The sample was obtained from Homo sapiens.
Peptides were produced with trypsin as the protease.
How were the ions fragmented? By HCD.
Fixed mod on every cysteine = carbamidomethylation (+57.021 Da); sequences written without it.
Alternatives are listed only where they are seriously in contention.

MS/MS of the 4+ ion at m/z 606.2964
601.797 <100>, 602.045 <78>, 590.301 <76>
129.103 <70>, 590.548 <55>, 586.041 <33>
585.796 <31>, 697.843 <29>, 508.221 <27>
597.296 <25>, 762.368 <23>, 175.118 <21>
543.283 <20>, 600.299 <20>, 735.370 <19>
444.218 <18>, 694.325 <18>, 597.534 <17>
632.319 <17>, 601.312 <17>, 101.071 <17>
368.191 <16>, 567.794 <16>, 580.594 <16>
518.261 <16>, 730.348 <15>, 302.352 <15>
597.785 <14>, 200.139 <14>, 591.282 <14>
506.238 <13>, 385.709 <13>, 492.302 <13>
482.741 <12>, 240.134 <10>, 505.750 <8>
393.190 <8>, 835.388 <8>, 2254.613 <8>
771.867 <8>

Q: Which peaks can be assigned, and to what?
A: 101.07 a1, 175.12 y1, 368.19 y6²⁺, 385.71 b6²⁺, 393.19 y3, 444.22 y4-CH4SO, 482.74 y8²⁺, 505.75 b8-H2O²⁺, 506.24 b8-NH3²⁺, 508.22 y4, 518.26 y9²⁺, 543.28 y5-CH4SO, 567.79 y10²⁺, 601.80 p-H2O⁴⁺, 602.05 p-NH3⁴⁺, 632.32 y11²⁺, 694.33 b11²⁺, 697.84 y12²⁺, 735.37 y6, 762.37 y13²⁺, 771.87 b13-NH3²⁺, 835.39 b14-H2O²⁺

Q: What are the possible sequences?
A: QLRDKEEEMEVATQKVDAM[Oxidation]R
Reliability: confident

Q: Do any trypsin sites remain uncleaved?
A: n = 3; after R3, K5 and K15.

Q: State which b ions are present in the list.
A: b6 and b11.